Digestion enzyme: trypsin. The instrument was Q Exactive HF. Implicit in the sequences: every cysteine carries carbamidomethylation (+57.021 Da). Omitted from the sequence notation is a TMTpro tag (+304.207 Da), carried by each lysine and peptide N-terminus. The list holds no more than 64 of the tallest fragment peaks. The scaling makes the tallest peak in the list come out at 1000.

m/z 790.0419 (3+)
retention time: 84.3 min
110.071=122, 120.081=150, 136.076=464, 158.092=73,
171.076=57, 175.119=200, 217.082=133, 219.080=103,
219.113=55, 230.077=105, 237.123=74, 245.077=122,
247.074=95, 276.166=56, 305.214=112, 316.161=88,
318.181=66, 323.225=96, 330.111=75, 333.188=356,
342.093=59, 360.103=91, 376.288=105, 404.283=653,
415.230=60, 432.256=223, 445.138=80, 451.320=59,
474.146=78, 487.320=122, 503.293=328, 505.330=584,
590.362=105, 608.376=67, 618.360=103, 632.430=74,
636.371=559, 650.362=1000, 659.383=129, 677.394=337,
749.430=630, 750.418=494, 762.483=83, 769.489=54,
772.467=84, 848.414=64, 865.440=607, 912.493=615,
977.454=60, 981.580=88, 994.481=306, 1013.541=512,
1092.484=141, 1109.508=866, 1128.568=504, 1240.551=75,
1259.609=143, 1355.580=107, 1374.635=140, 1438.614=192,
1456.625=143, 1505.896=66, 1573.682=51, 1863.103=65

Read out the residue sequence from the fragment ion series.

Precursor (3+) at m/z 790.0419: neutral mass 2367.104 Da.

Take water plus a proton (19.018) as the start and read the y series from the C-terminus:
y1 175.119: +156.101 = R
y2 276.166: +101.047 = T
y3 333.188: +57.022 = G
y4 432.256: +99.068 = V
y5 503.293: +71.037 = A
y6 650.362: +147.069 = F
y7 749.430: +99.068 = V
y8 912.493: +163.063 = Y
y9 1013.541: +101.048 = T
y10 1128.568: +115.027 = D
y11 1259.609: +131.041 = M
y12 1374.635: +115.026 = D
Last y ion to MH+: 993.48 = an unassigned stretch

b series, read from the N-terminus, beginning at a proton (1.007):
b1 404.283: +403.276 = V with the terminal +304.21
b2 505.330: +101.047 = T
b3 636.371: +131.041 = M
b4 750.418: +114.047 = N
b5 865.440: +115.022 = D
b6 994.481: +129.041 = E
b7 1109.508: +115.027 = D
b8 1240.551: +131.043 = M
b9 1355.580: +115.029 = D
b10 1456.625: +101.045 = T

VTMNDEDMDTYVFAVGTR matches; calculated mass 2367.105 Da.

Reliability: 99%
What each peak is: 120.081 immonium F, 136.076 immonium Y, 158.092 y1-NH3, 175.119 y1, 217.082 internal-DT, 219.080 internal-DM-CO, 219.113 internal-FA, 230.077 internal-ND, 245.077 internal-DE, 247.074 internal-DM, 276.166 y2, 305.214 intact tag, 316.161 y3-NH3, 318.181 internal-VFA, 333.188 y3, 342.093 internal-DED-H2O, 360.103 internal-DED, 376.288 a1, 404.283 b1, 415.230 y4-NH3, 432.256 y4, 474.146 internal-NDED, 487.320 b2-H2O, 503.293 y5, 505.330 b2, 608.376 a3, 618.360 b3-H2O, 636.371 b3, 650.362 y6, 749.430 y7, 750.418 b4, 848.414 b5-NH3, 865.440 b5, 912.493 y8, 977.454 b6-NH3, 994.481 b6, 1013.541 y9, 1092.484 b7-NH3, 1109.508 b7, 1128.568 y10, 1240.551 b8, 1259.609 y11, 1355.580 b9, 1374.635 y12, 1438.614 b10-H2O, 1456.625 b10